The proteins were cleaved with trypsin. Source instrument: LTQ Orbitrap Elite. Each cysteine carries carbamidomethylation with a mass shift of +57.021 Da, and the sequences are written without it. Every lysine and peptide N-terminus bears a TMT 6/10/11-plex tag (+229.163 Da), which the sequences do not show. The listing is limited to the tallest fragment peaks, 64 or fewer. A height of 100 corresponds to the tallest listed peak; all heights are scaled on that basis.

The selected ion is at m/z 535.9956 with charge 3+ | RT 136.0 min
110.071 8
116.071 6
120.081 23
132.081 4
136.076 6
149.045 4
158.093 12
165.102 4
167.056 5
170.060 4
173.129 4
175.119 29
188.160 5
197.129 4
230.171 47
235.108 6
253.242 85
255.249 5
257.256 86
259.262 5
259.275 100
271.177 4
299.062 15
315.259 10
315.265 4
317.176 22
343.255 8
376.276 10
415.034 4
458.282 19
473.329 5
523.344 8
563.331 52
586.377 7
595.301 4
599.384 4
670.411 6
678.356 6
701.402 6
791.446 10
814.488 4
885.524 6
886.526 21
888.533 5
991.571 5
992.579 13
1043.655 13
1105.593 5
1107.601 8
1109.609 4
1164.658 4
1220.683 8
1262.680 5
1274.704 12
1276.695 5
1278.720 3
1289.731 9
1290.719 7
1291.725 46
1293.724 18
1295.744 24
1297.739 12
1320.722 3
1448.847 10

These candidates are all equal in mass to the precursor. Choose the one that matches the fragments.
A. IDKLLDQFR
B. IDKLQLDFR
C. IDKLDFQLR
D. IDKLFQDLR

Choice C, IDKLDFQLR. Compare the matched b and y ions: 5 for A, 5 for B, 7 for C and 5 for D.

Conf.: 99%
Ion assignments:
m/z 120.081: Imm-F
m/z 158.093: y1-NH3
m/z 175.119: y1
m/z 230.171: whole tag
m/z 271.177: y2-NH3
m/z 315.259: a1
m/z 343.255: b1
m/z 458.282: b2
m/z 563.331: y4
m/z 586.377: int DKL
m/z 678.356: y5
m/z 701.402: int DKLD
m/z 791.446: y6
m/z 1043.655: b5